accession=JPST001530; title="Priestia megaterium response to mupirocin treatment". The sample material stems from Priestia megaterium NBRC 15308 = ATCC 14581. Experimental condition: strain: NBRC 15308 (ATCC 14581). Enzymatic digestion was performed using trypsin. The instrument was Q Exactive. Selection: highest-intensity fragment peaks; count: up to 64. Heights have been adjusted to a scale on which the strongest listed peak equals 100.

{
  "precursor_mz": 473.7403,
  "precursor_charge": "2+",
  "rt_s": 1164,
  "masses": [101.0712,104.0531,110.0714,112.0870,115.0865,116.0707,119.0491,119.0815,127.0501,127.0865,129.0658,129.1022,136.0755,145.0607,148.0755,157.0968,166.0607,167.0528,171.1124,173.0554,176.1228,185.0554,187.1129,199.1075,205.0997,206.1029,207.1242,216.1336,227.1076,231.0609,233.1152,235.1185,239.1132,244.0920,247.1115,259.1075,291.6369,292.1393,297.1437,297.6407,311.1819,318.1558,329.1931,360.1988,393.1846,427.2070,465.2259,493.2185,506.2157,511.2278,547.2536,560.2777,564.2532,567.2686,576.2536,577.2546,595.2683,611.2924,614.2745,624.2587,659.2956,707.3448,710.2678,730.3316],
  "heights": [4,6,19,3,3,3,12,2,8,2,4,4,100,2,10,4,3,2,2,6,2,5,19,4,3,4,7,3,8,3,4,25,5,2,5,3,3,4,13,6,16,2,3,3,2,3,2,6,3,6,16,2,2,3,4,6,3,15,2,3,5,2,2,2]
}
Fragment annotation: [(101.0712, "imm Q"), (360.1988, "y4"), (112.0870, "imm R-NH3"), (707.3448, "y7"), (560.2777, "y6"), (465.2259, "precursor-NH3^2")]
Candidate: (-17.03)-QKFAEAGGR [0.90]
Mods: cyclisation to pyroglutamate on the N-terminus; Elemental formula: C41H63N13O13